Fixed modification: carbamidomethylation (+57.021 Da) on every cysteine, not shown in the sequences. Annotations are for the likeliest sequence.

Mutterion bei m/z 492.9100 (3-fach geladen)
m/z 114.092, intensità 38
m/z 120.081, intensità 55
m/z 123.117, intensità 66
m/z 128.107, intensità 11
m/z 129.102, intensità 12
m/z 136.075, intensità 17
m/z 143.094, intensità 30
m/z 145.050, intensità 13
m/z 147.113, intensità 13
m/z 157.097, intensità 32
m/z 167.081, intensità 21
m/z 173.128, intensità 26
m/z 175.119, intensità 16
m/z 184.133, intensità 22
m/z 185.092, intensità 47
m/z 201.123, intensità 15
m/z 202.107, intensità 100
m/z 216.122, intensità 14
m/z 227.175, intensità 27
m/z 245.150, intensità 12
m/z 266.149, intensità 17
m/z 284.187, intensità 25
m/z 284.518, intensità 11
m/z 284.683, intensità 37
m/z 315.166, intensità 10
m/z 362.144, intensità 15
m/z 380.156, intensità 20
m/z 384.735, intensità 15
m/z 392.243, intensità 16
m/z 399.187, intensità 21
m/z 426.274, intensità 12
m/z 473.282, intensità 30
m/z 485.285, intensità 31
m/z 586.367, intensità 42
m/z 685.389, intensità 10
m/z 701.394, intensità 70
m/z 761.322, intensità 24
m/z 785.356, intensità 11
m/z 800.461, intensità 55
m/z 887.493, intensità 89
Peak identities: 147.113 is y1, 761.322 is y6, 129.102 is y1-18, 114.092 is a1, 227.175 is a2, 120.081 is imm F
Putative IDs:
* (+42.01)-VLSLNFSECHTK | 40%
* none of these | 60%

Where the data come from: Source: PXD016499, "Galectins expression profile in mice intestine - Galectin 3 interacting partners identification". Taxonomy: Mus musculus. Experimental condition: strain: C57BL/6; material: jejunum enterocytes. Digestion of the proteins employed trypsin. Acquired with HCD fragmentation.